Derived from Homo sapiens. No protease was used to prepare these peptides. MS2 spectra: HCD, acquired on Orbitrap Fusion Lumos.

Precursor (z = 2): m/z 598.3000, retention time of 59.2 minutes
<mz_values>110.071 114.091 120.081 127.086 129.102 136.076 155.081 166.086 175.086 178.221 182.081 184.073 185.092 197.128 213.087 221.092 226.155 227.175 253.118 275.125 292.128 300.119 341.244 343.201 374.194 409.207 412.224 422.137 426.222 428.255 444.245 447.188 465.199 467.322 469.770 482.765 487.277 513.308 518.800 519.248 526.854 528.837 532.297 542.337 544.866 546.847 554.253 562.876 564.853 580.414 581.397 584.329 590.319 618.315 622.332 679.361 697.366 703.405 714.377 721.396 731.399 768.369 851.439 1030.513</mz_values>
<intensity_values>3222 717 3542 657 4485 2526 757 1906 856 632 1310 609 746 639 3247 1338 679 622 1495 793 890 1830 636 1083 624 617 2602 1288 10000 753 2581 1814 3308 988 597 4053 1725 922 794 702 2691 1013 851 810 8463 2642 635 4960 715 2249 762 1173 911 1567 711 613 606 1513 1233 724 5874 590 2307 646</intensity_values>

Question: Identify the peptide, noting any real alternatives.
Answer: FPHHVIPDSF
Probability: 0.99

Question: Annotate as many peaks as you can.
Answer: 110.071 [imm H], 120.081 [imm F], 166.086 [y1], 253.118 [y2], 300.119 [int. PDS], 374.194 [int. HHV], 447.188 [y4-H2O], 465.199 [y4], 487.277 [int. HHVI], 519.248 [b4], 584.329 [int. PHHVI], 590.319 [a5], 618.315 [b5], 703.405 [a6], 731.399 [b6], 1030.513 [b9]